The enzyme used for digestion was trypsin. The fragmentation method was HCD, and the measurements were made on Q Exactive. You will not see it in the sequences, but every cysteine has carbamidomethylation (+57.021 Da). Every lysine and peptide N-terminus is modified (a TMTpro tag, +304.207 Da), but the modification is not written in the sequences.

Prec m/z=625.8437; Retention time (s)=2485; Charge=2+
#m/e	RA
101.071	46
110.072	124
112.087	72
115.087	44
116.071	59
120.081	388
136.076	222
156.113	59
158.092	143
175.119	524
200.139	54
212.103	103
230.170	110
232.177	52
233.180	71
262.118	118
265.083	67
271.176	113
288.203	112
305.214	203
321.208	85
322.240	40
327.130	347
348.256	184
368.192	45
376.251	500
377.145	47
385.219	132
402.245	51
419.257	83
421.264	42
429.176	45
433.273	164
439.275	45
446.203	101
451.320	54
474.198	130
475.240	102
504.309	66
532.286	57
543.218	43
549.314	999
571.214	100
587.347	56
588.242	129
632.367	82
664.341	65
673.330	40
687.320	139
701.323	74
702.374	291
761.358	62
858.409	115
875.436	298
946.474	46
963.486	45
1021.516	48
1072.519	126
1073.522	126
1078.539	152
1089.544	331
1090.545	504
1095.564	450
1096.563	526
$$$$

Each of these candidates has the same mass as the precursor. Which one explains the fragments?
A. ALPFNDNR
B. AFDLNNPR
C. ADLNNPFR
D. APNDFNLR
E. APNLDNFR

The peptide is APNDFNLR (D).

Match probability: 99%
Annotation: y4 549.314 | y1 175.119 | b1 376.251 | imm. F 120.081 | PND internal 327.130 | y7 875.436 | b4 702.374 | cleaved tag 305.214 | a1 348.256 | y1-NH3 158.092 | y3-NH3 385.219 | PNDF internal 474.198 | PNDFN internal 588.242 | FN internal 262.118 | y7-NH3 858.409 | y2-NH3 271.176 | y2 288.203 | PN internal 212.103 | PNDFNL internal 701.323 | imm. R-NH3 112.087 | y5 664.341 | y6-NH3 761.358 | y4-NH3 532.286 | b3 587.347 | y3 402.245 | NDF internal 377.145 | b6 963.486